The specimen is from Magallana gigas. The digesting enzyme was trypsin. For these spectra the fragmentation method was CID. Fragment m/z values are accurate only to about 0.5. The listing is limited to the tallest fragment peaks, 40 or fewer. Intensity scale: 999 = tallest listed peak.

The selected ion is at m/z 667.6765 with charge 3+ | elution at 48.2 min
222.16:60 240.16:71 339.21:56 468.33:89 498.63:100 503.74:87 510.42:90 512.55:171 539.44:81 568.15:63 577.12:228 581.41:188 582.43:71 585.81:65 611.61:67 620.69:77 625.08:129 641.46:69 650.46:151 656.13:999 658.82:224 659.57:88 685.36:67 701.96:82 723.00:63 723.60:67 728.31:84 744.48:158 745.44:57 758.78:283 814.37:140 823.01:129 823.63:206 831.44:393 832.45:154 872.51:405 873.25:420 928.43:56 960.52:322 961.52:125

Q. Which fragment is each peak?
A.
510.42  y4
581.41  y5
744.48  y6
831.44  y7
960.52  y8
658.82  y11++
723.00  y12++
758.78  y13++
823.01  y14++
872.51  y15++
625.08  y16+++
685.36  b6
585.81  b10++
240.16  b2-H2O
339.21  b3-H2O
468.33  b4-H2O
539.44  b5-H2O
512.55  b9-H2O++
577.12  b10-H2O++
701.96  b12-H2O++
582.43  y5 M+1
745.44  y6 M+1
832.45  y7 M+1
961.52  y8 M+1

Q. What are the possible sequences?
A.
#1 EKVEAKNELESYAYSLK - 0.99

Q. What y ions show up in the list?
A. y4, y5, y6, y7, y8, y11, y12, y13, y14, y15 and y16.

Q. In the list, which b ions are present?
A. b6 and b10.

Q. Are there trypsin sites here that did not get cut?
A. It contains 2, located after K2 and K6.